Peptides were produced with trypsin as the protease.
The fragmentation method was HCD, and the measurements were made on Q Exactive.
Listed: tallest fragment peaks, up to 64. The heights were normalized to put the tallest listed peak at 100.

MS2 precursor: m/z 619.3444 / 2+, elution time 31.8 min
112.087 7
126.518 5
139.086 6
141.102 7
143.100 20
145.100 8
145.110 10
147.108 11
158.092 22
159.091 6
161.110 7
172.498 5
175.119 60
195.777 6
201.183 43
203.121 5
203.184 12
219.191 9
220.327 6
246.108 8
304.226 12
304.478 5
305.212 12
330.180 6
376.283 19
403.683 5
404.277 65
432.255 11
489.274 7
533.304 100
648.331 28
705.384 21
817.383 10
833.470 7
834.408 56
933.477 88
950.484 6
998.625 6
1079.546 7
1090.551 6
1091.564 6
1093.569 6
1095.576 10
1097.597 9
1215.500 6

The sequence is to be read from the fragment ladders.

The precursor ion at m/z 619.3444 carries charge 2+, so its neutral mass is 1236.674 Da.

y series (read from the C-terminus; start 19.018, water plus a proton):
y1 175.119: +156.101 = R
y ion 432.255: +257.136 = a gap (could be A + W, or R + T, in either order)
y ion 533.304: +101.049 = T
y ion 648.331: +115.027 = D
y ion 834.408: +186.077 = W
What remains between the final y ion and the whole peptide (MH+)? 403.27 = V with the terminal +304.21

b series, read from the N-terminus, starting from a proton (1.007):
b1 404.277: +403.270 = V with the terminal +304.21
b3 705.384: +301.107 = a gap (could be D + W, in either order)
b ion 950.484: +245.100 = a gap (could be M + N, in either order)
From: last b ion; to: whole peptide (MH+ - H2O); difference: 269.19 = a gap (could be L/I + R, in either order)

From b 950.484, y 432.255 and the neutral mass: 144.05 = a gap (could be G + S, in either order)
From b 950.484, y 175.119 and the neutral mass: 113.09 = L/I

What the steps support is (+304.21)-VWDT{144.05}LR; they leave the rest open. I and L are not distinguished.

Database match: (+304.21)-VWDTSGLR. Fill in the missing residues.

The gap of 144.05 is SG, calculated 144.053.
Its calculated mass is 1236.677 Da, and the precursor gives 1236.674.

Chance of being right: 0.99
Fragment annotation:
  533.304 y5
  404.277 b1
  175.119 y1
  834.408 y7
  648.331 y6
  158.092 y1-NH3
  705.384 b3
  376.283 a1
  305.212 intact tag
  432.255 y4
  817.383 y7-NH3
  246.108 int(TSG)
  112.087 immonium R-NH3
  950.484 b6
  159.091 immonium W